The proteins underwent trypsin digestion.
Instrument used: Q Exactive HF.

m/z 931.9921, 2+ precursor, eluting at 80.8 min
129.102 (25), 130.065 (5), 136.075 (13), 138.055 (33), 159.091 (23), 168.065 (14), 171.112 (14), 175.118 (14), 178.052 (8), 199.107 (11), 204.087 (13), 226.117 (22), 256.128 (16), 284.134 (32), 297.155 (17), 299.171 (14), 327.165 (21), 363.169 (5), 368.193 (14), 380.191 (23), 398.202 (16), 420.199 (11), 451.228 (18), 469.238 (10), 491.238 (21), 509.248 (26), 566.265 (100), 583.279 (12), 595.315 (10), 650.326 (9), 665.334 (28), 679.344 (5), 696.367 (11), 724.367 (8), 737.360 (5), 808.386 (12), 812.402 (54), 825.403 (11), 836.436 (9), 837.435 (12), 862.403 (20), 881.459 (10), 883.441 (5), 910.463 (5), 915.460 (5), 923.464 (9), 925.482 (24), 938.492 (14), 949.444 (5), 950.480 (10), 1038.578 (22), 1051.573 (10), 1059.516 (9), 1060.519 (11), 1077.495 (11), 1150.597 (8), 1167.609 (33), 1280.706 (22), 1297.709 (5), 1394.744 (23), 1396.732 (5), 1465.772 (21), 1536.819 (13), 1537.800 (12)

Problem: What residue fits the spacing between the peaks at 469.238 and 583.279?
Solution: A residue mass of 114.043, that of asparagine (N), matches the observed gap of 114.041.

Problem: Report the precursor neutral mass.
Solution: By the relation M = (m/z − 1.00728) × 2, M is 1861.970 Da.

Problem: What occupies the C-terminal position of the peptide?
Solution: That is glycine (G).

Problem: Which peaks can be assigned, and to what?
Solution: 284.134 y3; 509.248 y5; 566.265 y6; 665.334 y7; 812.402 y8; 925.482 y9; 1038.578 y10; 1167.609 y11; 1280.706 y12; 1394.744 y13; 1465.772 y14; 1536.819 y15; 881.459 y18++; 199.107 b2; 256.128 b3; 327.165 b4; 398.202 b5; 469.238 b6; 583.279 b7; 696.367 b8; 825.403 b9; 938.492 b10; 1051.573 b11; 1297.709 b13; 1150.597 y11-NH3; 380.191 b5-H2O; 451.228 b6-H2O; 679.344 b8-NH3; 808.386 b9-NH3; 171.112 a2; 299.171 a4; 923.464 parent-NH3++; 226.117 internal PQ; 297.155 internal PGAA; 368.193 internal PGAAA; 420.199 internal GPQH

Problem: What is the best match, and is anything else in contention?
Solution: TPGAAANLELIFVGPQHAG
Posterior probability: 99%
Other candidates: n/a

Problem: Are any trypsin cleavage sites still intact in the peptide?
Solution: Count: 0.

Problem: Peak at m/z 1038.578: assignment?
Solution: The m/z 1038.578 peak is y10, meaning the last 10 residues (LIFVGPQHAG), charge 1+.

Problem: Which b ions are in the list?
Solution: b2, b3, b4, b5, b6, b7, b8, b9, b10, b11 and b13.

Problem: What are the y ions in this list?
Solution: y3, y5, y6, y7, y8, y9, y10, y11, y12, y13, y14, y15 and y18.